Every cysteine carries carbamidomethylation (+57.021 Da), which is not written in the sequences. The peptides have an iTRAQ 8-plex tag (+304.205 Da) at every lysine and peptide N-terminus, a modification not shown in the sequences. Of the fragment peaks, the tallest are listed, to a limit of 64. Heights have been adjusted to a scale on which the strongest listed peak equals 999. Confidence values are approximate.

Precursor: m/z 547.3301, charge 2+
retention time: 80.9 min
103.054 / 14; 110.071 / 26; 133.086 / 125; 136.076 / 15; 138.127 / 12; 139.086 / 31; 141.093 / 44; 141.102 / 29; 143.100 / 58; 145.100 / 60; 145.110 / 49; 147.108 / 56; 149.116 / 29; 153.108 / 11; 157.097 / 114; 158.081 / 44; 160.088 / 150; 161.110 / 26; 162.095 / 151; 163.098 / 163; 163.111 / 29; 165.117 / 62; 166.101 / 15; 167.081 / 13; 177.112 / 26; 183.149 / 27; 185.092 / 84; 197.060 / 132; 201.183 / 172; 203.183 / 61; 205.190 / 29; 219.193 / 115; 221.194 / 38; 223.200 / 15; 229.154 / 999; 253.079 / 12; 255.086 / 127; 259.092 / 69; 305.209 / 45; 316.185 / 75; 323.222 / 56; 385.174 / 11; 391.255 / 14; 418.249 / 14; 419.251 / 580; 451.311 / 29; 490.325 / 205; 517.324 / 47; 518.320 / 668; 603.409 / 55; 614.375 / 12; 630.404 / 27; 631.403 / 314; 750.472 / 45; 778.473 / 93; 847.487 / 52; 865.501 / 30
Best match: NVIFSPL
Certainty: good
Molecular formula: C45[13C]7H84N11[15N]O13 | Monoisotopic mass: 1092.6486 Da | Precursor error: -2.7 ppm | Share of listed intensity explained: 61% | Cleavage: one end was not made by the enzyme
What each peak is: internal SP-CO 157.097, internal SP-H2O 167.081, internal SP 185.092, y2 229.154, cleaved tag 305.209, y3 316.185, a1 391.255, b1 419.251, a2 490.325, b2 518.320, a3 603.409, b3-NH3 614.375, b3 631.403, a4 750.472, b4 778.473, b5-H2O 847.487, b5 865.501

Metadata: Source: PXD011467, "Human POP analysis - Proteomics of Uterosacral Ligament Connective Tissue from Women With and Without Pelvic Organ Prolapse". The sample under study is from Homo sapiens. Sample details: material: uterosacral ligament connective tissue. enzyme=trypsin. Instrument for these spectra: Q Exactive.